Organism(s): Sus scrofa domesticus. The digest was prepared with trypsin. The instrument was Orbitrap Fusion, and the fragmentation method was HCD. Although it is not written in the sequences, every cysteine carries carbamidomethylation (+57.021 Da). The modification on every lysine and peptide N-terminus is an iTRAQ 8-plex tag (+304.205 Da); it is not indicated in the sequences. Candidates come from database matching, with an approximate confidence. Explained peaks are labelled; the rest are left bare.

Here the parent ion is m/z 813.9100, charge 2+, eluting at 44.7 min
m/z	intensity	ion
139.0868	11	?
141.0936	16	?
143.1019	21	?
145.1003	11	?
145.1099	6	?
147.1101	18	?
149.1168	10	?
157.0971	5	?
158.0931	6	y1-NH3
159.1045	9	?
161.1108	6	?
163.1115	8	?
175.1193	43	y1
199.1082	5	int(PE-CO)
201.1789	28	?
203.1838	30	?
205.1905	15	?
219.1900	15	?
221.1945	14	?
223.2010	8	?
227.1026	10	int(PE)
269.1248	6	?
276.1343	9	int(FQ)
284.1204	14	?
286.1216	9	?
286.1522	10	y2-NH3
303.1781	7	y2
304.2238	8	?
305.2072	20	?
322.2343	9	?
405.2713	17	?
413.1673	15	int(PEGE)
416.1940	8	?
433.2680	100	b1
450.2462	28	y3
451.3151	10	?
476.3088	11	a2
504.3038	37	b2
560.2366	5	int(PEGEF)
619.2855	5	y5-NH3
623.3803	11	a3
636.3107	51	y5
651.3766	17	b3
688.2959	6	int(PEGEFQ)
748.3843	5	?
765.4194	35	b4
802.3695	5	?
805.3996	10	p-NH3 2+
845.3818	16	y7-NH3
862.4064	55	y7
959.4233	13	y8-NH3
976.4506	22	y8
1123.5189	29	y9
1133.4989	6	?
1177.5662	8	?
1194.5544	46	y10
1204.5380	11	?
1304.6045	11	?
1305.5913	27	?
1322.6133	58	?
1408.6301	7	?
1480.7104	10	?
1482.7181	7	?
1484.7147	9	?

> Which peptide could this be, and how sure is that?
QAFNPEGEFQR (confidence 99%)